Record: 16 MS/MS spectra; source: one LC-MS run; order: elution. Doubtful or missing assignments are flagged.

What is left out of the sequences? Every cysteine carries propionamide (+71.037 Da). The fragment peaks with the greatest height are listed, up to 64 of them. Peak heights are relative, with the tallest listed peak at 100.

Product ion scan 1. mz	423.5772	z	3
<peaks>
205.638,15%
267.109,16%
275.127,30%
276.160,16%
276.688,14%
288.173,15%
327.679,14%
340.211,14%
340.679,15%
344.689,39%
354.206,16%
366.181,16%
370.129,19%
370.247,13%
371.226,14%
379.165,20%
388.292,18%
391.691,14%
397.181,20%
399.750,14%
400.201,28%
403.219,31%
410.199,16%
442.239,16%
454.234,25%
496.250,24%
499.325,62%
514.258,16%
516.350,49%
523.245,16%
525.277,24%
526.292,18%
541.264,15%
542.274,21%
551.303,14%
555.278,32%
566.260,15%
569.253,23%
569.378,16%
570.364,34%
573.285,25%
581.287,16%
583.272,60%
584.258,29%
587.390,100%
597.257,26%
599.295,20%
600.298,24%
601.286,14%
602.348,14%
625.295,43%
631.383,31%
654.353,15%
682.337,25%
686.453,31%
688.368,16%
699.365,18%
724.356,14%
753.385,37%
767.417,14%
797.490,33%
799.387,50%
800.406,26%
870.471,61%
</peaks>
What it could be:
1) LKD[-18.0106]DEVAQLKK - 40%
2) LKDD[-18.0106]EVAQLKK - 35%
3) LKDDE[-18.0106]VAQLKK - 10%
Protein match: L-lactate dehydrogenase B chain (LDHB, P07195)
Marked peaks (top candidate): 587.390 (y5) | 499.325 (y4-NH3) | 583.272 (b5) | 516.350 (y4) | 753.385 (b7) | 570.364 (y5-NH3) | 797.490 (y7-H2O) | 555.278 (a5) | 686.453 (y6) | 454.234 (b4) | 682.337 (b6) | 388.292 (y3) | 370.247 (QLK internal)

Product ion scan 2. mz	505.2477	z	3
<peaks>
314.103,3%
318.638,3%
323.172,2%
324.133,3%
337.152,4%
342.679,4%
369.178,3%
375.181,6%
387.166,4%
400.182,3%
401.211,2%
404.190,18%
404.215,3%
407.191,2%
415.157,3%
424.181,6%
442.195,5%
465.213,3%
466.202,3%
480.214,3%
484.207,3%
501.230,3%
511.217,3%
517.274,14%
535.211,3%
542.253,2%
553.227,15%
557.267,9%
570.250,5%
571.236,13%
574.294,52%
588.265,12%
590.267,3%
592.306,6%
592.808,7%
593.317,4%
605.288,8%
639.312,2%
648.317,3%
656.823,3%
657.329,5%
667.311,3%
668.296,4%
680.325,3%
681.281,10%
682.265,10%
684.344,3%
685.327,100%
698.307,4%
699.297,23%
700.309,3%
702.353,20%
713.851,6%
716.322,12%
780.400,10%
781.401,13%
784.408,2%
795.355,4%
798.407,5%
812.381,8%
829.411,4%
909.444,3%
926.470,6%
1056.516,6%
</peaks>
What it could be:
1) SNEKEQ[-17.0265]LQGLNDR - 40%
2) SNEKEQLQ[-17.0265]GLNDR - 30%
Marked peaks (top candidate): 685.327 (y6-NH3) | 574.294 (y5) | 699.297 (b6) | 702.353 (y6) | 404.190 (y3) | 517.274 (y4) | 571.236 (b5-NH3) | 588.265 (b5) | 682.265 (b6-NH3) | 681.281 (b6-H2O) | 557.267 (y5-NH3) | 812.381 (b7) | 592.808 (y10^2+i) | 926.470 (y8) | 713.851 (y12^2) | 592.306 (y10^2) | 798.407 (y7-NH3) | 570.250 (b5-H2O) | 442.195 (b4-NH3) | 795.355 (b7-NH3) | 387.166 (y3-NH3) | 342.679 (y6-H2O^2) | 909.444 (y8-NH3) | 400.182 (GLND internal) | 314.103 (b3-NH3) | 684.344 (y6-H2O) | 656.823 (y11^2) | 648.317 (y11-NH3^2) | 369.178 (KEQ[-17.0265] internal) | 501.230 (NEKE internal)

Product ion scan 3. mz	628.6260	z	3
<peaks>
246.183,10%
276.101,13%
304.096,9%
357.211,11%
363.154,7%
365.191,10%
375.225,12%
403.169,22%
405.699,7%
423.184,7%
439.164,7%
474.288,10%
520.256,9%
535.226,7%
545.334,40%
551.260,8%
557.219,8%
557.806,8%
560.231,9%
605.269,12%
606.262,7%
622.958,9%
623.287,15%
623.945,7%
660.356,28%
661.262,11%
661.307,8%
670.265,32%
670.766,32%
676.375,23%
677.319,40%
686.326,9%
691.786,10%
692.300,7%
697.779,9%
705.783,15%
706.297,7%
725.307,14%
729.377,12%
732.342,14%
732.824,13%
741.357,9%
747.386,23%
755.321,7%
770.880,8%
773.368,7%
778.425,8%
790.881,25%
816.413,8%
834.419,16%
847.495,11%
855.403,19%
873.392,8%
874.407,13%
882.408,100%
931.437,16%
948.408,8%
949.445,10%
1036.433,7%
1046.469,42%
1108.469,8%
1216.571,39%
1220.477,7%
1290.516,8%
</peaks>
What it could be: no confident match

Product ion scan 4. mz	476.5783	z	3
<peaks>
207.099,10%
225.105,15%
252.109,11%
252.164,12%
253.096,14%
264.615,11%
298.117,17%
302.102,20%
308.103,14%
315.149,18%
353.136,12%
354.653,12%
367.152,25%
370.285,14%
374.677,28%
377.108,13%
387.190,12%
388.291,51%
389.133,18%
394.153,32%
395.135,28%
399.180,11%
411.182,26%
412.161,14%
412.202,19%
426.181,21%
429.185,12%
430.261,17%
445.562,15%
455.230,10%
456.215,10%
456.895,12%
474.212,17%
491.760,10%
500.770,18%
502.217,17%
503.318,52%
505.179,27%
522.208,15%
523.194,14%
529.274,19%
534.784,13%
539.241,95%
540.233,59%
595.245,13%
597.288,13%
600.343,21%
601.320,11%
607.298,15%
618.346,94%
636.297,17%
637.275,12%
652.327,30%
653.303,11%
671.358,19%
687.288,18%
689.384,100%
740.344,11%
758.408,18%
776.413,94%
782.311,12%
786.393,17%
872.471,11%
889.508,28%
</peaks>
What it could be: unidentified

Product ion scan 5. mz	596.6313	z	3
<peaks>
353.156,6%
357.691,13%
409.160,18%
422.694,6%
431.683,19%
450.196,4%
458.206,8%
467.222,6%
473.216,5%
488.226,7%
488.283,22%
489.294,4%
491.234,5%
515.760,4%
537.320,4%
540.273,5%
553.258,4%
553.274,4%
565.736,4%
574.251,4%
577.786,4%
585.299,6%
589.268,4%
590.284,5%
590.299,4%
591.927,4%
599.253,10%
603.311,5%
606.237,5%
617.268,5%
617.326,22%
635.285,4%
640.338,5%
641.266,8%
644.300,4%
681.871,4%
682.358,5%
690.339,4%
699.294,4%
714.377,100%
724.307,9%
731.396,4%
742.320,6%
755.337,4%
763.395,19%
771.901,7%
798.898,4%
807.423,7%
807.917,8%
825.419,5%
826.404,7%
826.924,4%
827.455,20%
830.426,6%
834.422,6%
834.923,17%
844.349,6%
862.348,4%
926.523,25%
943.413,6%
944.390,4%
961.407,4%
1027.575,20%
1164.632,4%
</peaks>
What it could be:
1) CAYTNHTVLPEALER - 99%
Theoretical neutral mass: 1786.8672 Da
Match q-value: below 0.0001
Marked peaks: 714.377 (y6) | 926.523 (y8) | 617.326 (y5) | 488.283 (y4) | 827.455 (y7) | 1027.575 (y9) | 431.683 (b7^2) | 763.395 (y13-NH3^2) | 409.160 (b3) | 357.691 (y6^2) | 807.423 (y14^2) | 771.901 (y13^2) | 844.349 (b7-H2O) | 353.156 (TNH internal) | 943.413 (b8-H2O) | 606.237 (b5-H2O) | 1164.632 (y10) | 862.348 (b7) | 961.407 (b8) | 798.898 (y14-NH3^2) | 450.196 (AYTN internal) | 944.390 (b8-NH3)

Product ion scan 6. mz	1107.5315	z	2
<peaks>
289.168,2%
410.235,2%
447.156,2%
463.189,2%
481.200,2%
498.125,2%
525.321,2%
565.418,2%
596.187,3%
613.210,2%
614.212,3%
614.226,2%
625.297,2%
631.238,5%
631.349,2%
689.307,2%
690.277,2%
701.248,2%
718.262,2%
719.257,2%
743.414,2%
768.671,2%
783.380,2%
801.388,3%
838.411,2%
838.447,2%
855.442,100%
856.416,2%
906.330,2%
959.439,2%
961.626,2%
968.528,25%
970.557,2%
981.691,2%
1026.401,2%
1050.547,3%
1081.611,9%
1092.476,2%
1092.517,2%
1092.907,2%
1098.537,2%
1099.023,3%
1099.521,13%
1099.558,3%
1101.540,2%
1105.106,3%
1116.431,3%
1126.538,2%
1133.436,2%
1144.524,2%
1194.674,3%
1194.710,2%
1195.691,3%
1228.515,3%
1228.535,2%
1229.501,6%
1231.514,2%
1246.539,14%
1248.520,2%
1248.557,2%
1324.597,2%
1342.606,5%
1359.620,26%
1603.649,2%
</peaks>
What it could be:
1) NTN[+0.9840]DANSCQIIIPQNQVNR - 40%
2) NTNDAN[+0.9840]SCQIIIPQNQVNR - 30%
3) N[+0.9840]TNDANSCQIIIPQNQVNR - 20%
Marked peaks (top candidate): 855.442 (y7) | 1359.620 (b12) | 968.528 (y8) | 1246.539 (b11) | 1081.611 (y9) | 1229.501 (b11-NH3) | 1342.606 (b12-NH3) | 631.238 (b6) | 614.212 (b6-NH3) | 1099.023 (precursor-NH3^2) | 1116.431 (b10-NH3) | 838.411 (y7-NH3) | 1194.710 (y10) | 718.262 (b7) | 1228.535 (b11-H2O) | 701.248 (b7-NH3) | 1098.537 (precursor-H2O^2)

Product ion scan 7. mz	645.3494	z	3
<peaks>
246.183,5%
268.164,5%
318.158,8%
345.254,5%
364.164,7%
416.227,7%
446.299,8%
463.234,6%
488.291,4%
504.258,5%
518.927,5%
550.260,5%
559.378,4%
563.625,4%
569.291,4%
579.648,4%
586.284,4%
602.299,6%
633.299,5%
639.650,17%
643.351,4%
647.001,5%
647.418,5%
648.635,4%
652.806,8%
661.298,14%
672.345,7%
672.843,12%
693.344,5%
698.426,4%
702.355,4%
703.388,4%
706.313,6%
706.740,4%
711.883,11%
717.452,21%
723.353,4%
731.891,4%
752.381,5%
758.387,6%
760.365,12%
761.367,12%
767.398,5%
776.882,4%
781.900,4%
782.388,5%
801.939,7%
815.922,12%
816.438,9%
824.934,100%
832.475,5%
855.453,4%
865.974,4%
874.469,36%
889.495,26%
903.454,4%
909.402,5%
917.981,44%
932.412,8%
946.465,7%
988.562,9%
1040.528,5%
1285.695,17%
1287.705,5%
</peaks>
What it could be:
1) VSVPT[+27.9949]HPEAVGDASLTVVK - 85%
Theoretical neutral mass: 1933.0157 Da
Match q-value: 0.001
Protein match: Versican core protein (VCAN, P13611)
Marked peaks: 824.934 (y16^2) | 917.981 (y18^2) | 874.469 (y17^2) | 889.495 (y9) | 717.452 (y7) | 1285.695 (y13) | 661.298 (PT[+27.9949]HPEA internal) | 815.922 (y16-H2O^2) | 711.883 (y14^2) | 988.562 (y10) | 446.299 (y4) | 364.164 (PT[+27.9949]H internal) | 946.465 (b9) | 246.183 (y2) | 767.398 (y15-H2O^2) | 268.164 (b3-H2O) | 345.254 (y3) | 832.475 (y8) | 559.378 (y5) | 643.351 (y13^2)

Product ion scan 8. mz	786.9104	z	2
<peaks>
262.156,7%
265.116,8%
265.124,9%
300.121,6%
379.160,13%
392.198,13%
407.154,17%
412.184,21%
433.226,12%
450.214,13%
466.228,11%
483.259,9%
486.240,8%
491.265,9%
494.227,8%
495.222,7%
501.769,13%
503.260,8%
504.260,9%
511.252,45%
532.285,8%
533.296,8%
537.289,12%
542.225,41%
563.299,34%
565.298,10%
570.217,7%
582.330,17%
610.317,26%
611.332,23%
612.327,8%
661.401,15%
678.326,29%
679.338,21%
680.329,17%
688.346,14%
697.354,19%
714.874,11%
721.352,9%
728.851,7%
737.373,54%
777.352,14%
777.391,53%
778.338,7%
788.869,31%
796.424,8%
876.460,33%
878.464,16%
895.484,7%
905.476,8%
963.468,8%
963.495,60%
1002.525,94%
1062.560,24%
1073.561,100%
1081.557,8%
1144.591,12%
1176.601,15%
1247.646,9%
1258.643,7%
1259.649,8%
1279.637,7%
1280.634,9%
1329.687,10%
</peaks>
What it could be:
1) VPT[+27.9949]ANVSVVDLTCR - 75%
2) [+27.9949]-VPTANVSVVDLTCR - 10%
Protein match: Glyceraldehyde-3-phosphate dehydrogenase (GAPDH, P04406)
Marked peaks (top candidate): 963.495 (y8) | 737.373 (y13^2) | 777.391 (y6) | 511.252 (b5) | 563.299 (y4) | 876.460 (y7) | 678.326 (y5) | 610.317 (b6) | 1062.560 (y9) | 412.184 (PT[+27.9949]AN internal) | 679.338 (b7-H2O) | 697.354 (b7) | 680.329 (b7-NH3) | 582.330 (a6) | 878.464 (b9-NH3) | 1176.601 (y10) | 450.214 (y3) | 483.259 (a5) | 1247.646 (y11) | 796.424 (b8) | 494.227 (b5-NH3) | 895.484 (b9)

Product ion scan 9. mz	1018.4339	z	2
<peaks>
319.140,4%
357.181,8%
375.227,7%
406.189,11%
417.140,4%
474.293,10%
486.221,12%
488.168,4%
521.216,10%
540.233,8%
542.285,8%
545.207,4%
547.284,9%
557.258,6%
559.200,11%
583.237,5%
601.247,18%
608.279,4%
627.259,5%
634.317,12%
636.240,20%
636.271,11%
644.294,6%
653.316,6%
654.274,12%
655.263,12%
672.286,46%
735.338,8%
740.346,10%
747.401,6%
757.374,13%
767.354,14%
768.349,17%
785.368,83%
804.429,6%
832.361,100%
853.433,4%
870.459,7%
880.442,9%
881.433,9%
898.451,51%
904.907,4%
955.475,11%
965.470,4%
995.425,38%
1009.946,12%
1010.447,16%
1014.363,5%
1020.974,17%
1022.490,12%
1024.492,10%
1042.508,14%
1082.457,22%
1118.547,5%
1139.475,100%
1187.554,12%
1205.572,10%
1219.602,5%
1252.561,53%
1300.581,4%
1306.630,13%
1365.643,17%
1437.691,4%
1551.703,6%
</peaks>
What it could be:
1) NGFDQCDYGW[+31.9898]LSDASVR - 40%
Marked peaks: 634.317 (y6) | 1022.490 (y9) | 547.284 (y5) | 747.401 (y7) | 1014.363 (b8) | 319.140 (b3) | 1300.581 (y11) | 417.140 (b4-NH3) | 965.470 (y8)

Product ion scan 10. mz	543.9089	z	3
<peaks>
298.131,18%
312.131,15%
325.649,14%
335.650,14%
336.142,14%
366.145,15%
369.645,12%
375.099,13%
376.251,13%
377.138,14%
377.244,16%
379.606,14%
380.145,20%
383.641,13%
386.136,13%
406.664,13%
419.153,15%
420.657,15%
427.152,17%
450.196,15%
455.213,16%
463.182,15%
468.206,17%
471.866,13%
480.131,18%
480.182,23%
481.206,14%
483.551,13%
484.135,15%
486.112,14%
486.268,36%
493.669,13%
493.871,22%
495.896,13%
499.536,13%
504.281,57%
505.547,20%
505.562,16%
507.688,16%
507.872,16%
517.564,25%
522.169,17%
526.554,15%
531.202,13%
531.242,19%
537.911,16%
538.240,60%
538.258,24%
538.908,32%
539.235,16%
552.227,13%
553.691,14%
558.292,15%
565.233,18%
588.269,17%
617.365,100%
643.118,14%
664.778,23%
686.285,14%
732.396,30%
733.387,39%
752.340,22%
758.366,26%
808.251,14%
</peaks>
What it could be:
1) QLQSLTCDLESLR with an iron(III) ion in place of three protons (+52.911 Da); the site is not settled - 30%
Marked peaks: 617.365 (y5) | 538.240 (precursor-NH3^3) | 504.281 (y4) | 486.268 (y4-H2O) | 480.182 (y7^2) | 537.911 (precursor-H2O^3) | 686.285 (y11-NH3^2)

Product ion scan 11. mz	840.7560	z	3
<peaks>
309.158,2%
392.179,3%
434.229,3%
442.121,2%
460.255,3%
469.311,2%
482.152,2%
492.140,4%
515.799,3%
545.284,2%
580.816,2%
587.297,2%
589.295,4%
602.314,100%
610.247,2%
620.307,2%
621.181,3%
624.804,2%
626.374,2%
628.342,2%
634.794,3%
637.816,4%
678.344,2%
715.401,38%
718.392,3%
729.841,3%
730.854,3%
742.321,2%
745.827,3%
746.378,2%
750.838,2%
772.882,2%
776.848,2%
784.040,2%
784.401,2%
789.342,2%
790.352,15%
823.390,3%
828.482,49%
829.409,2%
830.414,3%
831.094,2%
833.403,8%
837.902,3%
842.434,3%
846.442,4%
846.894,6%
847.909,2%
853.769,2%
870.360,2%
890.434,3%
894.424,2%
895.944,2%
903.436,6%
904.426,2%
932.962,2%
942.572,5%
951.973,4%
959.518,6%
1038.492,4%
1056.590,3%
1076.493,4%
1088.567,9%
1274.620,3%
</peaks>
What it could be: no confident match

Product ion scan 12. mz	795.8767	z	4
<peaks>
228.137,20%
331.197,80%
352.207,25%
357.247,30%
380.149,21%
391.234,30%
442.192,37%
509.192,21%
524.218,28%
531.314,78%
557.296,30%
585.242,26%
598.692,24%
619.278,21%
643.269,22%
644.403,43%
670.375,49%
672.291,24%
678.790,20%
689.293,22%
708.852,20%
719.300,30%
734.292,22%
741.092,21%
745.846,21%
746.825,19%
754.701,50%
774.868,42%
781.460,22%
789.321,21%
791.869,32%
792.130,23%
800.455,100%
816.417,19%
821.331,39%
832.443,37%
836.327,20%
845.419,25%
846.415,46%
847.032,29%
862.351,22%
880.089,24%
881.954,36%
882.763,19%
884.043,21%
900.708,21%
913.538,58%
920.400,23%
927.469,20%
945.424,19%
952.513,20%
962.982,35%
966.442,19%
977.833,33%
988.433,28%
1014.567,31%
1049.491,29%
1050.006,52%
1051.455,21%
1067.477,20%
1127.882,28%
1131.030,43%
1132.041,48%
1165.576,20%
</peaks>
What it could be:
1) SPQETYDVYCYVD[-18.0106]HLDGDVFHLTVPSK - 10%
2) SPQETYDVYCYVDHLD[-18.0106]GDVFHLTVPSK - 10%
3) SPQETYDVYCYVDHLDGD[-18.0106]VFHLTVPSK - 10%
Marked peaks (top candidate): 331.197 (y3) | 531.314 (y5) | 644.403 (y6) | 1131.030 (y19^2) | 821.331 (b7) | 442.192 (b4) | 391.234 (y7^2) | 1049.491 (y18^2) | 880.089 (y22^3) | 920.400 (b8) | 781.460 (y7) | 884.043 (b22^3)

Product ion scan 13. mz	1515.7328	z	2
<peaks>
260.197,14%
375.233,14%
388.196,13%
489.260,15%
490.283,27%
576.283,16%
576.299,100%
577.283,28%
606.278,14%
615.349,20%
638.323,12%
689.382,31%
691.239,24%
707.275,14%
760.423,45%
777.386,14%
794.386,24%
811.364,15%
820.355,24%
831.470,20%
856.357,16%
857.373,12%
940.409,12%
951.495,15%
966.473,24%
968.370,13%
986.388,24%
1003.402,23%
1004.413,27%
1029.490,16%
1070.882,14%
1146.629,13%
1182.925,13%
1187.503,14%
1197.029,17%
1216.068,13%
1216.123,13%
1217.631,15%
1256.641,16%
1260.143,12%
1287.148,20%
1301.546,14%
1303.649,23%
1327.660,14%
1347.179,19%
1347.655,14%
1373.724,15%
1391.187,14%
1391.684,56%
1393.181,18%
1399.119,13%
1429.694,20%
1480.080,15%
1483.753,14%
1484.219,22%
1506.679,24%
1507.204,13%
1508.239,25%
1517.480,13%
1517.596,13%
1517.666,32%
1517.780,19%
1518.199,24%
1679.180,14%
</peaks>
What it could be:
1) SYSSSSGSLM[+15.9949]PSLEN[+0.9840]LDLSQVAAISNDLK - 55%
2) SYSSSSGSLM[+15.9949]PSLENLDLSQVAAISNDLK picked at isotope +1 - 25%
Marked peaks (top candidate): 576.299 (y5) | 760.423 (y7) | 689.382 (y6) | 1004.413 (b10+i) | 1303.649 (y25^2) | 1003.402 (b10) | 831.470 (y8) | 1347.179 (y26^2) | 856.357 (b9) | 1373.724 (y13) | 489.260 (y4) | 1187.503 (b12) | 260.197 (y2) | 1507.204 (precursor-NH3^2) | 1260.143 (y24^2)

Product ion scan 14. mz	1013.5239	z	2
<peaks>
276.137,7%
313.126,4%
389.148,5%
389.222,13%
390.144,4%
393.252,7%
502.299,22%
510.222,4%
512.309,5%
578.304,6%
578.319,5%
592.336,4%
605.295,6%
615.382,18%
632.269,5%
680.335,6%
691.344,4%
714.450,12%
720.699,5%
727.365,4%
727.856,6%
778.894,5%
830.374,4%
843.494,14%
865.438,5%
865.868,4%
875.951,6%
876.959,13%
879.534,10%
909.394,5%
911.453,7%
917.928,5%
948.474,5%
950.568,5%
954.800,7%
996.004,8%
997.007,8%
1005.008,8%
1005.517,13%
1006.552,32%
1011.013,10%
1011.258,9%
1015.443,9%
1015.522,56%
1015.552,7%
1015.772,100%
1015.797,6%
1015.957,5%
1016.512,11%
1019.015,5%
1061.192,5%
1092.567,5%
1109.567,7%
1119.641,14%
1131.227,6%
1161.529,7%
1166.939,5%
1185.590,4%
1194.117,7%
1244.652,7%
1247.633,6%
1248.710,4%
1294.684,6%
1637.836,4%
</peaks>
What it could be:
1) FQLTDCQIYEVLS[+27.9949]VIR - 85%
Theoretical neutral mass: 2025.0241 Da
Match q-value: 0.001
Protein match: Dihydropyrimidinase-related protein 2 (DPYSL2, Q16555)
Marked peaks: 1006.552 (y8) | 502.299 (y4) | 615.382 (y5) | 1119.641 (y9) | 843.494 (y7) | 1005.517 (precursor-NH3^2+i) | 389.222 (b3) | 714.450 (y6) | 1005.008 (precursor-NH3^2) | 276.137 (b2) | 875.951 (y14^2) | 605.295 (b5) | 1637.836 (y13)

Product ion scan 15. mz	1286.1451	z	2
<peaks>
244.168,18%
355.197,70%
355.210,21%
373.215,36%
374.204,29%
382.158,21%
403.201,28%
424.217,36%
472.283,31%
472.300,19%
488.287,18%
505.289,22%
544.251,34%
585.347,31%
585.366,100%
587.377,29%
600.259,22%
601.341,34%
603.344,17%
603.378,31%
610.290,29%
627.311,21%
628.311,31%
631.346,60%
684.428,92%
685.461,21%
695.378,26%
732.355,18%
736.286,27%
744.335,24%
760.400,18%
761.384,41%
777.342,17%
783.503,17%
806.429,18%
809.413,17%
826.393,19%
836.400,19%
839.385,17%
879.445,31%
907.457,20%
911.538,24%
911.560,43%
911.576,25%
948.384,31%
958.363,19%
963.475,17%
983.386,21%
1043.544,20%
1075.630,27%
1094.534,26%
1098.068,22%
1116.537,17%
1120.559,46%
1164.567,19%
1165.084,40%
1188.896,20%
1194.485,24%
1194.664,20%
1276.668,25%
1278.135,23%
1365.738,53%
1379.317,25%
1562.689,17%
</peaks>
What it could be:
1) LEQLFEMADQ[+0.9840]YQYQVVLVEPK - 50%
2) LEQLFEMADQYQYQVVLVEPK picked at isotope +1 - 35%
3) LEQ[+0.9840]LFEMADQYQYQVVLVEPK - 5%
Protein match: 2',3'-cyclic-nucleotide 3'-phosphodiesterase (CNP, P09543)
Marked peaks (top candidate): 585.366 (y5) | 684.428 (y6) | 355.197 (y3-H2O) | 631.346 (b5) | 1365.738 (y11) | 911.560 (y8) | 1165.084 (y19^2) | 373.215 (y3) | 472.283 (y4) | 244.168 (y2) | 760.400 (b6) | 783.503 (y7)

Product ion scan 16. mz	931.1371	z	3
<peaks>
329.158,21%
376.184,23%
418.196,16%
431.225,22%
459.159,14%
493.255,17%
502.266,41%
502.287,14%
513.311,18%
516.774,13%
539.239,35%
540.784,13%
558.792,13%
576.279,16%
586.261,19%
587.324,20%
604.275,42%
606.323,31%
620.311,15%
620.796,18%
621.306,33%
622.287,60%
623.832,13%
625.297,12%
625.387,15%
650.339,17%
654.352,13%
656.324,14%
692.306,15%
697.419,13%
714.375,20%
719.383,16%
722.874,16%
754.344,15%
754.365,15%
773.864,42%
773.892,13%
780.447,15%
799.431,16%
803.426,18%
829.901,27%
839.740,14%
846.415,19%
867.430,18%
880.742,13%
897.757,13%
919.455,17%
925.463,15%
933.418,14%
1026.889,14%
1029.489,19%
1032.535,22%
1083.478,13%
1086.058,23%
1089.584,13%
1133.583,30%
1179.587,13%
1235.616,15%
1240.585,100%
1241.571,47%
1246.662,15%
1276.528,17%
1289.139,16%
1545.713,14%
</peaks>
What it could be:
1) SQTTGFPSLITIFSAPNYLDVYNN[+0.9840]K - 35%
2) SQTTGFPSLITIFSAPNYLDVYN[+0.9840]NK - 25%
Marked peaks (top candidate): 1240.585 (y10) | 622.287 (b6) | 604.275 (b6-H2O) | 539.239 (y4) | 1133.583 (b11) | 829.901 (y14^2) | 376.184 (y3) | 1032.535 (b10) | 1029.489 (y8) | 620.796 (y10^2) | 919.455 (b9) | 418.196 (b4) | 1246.662 (b12) | 925.463 (precursor-NH3^3) | 1545.713 (y13) | 656.324 (y11^2)

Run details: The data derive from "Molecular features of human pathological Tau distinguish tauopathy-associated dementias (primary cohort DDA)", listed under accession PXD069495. The sample is from Homo sapiens. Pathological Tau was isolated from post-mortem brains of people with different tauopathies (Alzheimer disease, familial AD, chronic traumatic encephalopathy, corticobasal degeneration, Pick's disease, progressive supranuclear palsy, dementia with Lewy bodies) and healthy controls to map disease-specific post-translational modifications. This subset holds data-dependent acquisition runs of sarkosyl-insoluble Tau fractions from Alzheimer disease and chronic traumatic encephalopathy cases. Experimental condition: material: cerebral cortex; clinical group: Alzheimer disease; extract: sarkosyl-insoluble fraction. The digesting enzyme was trypsin. The spectra were recorded on timsTOF Pro.